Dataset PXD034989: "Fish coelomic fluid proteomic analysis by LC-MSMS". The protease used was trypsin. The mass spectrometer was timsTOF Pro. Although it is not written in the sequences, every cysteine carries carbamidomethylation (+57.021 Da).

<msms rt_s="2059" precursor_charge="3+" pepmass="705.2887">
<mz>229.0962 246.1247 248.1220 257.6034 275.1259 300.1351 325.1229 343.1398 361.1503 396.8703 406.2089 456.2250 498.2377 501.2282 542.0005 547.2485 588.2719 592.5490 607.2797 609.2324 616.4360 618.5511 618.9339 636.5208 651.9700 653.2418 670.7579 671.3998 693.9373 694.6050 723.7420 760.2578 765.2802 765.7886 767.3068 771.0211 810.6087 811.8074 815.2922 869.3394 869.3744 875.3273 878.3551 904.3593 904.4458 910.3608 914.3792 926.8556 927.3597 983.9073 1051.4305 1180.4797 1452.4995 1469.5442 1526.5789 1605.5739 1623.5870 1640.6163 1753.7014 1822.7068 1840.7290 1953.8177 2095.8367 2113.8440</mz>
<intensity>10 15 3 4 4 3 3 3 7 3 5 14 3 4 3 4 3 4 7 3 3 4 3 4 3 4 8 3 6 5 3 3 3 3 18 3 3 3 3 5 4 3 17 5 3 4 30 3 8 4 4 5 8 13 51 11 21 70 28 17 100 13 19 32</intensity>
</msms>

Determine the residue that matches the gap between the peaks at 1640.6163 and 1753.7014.
Difference 113.0851, in line with leucine or isoleucine (L/I) (residue mass 113.0841).

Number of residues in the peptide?
It has 18 residues.

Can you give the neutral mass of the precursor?
In daltons, 2112.844, from (m/z − 1.00728) × 3.

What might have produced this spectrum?
CLSLNGECEHFCNSSGSR
P(correct): 99%

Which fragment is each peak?
mz,ion
246.1247,a2
343.1398,b3-H2O
361.1503,b3
406.2089,y4
456.2250,b4-H2O
607.2797,y6
670.7579,y11++
767.3068,y7
811.8074,y14-H2O++
914.3792,y8
926.8556,b16++
1051.4305,y9
1180.4797,y10
1469.5442,y12
1526.5789,y13
1623.5870,y14-NH3
1640.6163,y14
1753.7014,y15
1822.7068,y16-H2O
1840.7290,y16
1953.8177,y17
2113.8440,precursor

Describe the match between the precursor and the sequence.
Since the calculated m/z is 705.2877, the error works out to +1.5 ppm.

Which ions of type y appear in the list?
y4, y6, y7, y8, y9, y10, y11, y12, y13, y14, y15, y16 and y17.

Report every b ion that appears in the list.
b3 and b16.